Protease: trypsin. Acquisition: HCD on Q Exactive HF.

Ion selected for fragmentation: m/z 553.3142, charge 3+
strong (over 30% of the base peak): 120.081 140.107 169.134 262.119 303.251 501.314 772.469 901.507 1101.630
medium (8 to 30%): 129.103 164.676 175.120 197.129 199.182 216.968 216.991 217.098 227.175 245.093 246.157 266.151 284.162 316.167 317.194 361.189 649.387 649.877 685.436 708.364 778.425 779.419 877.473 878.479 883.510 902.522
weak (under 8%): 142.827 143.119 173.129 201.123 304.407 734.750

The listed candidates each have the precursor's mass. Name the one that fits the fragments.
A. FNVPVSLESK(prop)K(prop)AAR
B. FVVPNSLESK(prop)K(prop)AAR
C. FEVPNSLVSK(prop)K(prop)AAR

Option A.

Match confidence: fairly confident
Marked peaks:
mz,ion
120.081,immonium F
169.134,internal VP-CO
173.129,internal SL-CO
175.120,y1
197.129,internal VP
201.123,internal SL
245.093,b2-NH3
246.157,y2
262.119,b2
266.151,internal PVS-H2O
284.162,internal PVS
317.194,y3
361.189,b3
501.314,y4
649.387,y11 2+
685.436,y5
772.469,y6
883.510,y7-H2O
901.507,y7
1101.630,y9